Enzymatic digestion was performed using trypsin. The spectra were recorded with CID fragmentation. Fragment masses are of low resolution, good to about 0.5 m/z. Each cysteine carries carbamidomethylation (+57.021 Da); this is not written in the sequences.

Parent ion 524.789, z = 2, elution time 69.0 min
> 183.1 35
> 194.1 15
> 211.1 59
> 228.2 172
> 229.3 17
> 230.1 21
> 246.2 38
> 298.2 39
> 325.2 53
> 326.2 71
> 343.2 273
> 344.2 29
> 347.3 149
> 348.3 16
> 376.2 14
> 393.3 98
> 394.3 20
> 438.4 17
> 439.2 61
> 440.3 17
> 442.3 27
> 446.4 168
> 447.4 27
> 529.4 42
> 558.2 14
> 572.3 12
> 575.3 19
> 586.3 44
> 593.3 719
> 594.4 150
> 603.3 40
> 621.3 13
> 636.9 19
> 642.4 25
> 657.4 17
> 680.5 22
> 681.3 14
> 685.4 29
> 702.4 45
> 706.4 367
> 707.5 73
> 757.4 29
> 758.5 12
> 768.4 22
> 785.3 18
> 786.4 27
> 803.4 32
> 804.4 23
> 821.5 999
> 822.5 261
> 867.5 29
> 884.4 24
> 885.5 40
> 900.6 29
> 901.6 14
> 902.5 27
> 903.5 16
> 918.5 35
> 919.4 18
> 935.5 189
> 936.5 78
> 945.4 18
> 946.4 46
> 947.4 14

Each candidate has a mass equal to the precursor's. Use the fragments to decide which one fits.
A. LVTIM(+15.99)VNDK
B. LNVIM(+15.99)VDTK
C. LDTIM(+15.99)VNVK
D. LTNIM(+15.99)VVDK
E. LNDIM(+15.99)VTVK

E = LNDIM(+15.99)VTVK. Matched b and y ion counts: 3 for A, 5 for B, 6 for C, 3 for D and 13 for E.

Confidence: very high, 99%
Annotated peaks: [(246.2, "y2"), (347.3, "y3"), (446.4, "y4"), (593.3, "y5"), (706.4, "y6"), (821.5, "y7"), (935.5, "y8"), (228.2, "b2"), (343.2, "b3"), (603.3, "b5"), (702.4, "b6"), (803.4, "b7"), (902.5, "b8"), (918.5, "y8-NH3"), (211.1, "b2-NH3"), (325.2, "b3-H2O"), (326.2, "b3-NH3"), (439.2, "b4-NH3"), (586.3, "b5-NH3"), (685.4, "b6-NH3"), (786.4, "b7-NH3"), (884.4, "b8-H2O"), (885.5, "b8-NH3"), (440.3, "b4-NH3 iso1"), (447.4, "y4 iso1"), (594.4, "y5 iso1"), (707.5, "y6 iso1"), (822.5, "y7 iso1"), (903.5, "b8 iso1"), (919.4, "y8-NH3 iso1"), (936.5, "y8 iso1")]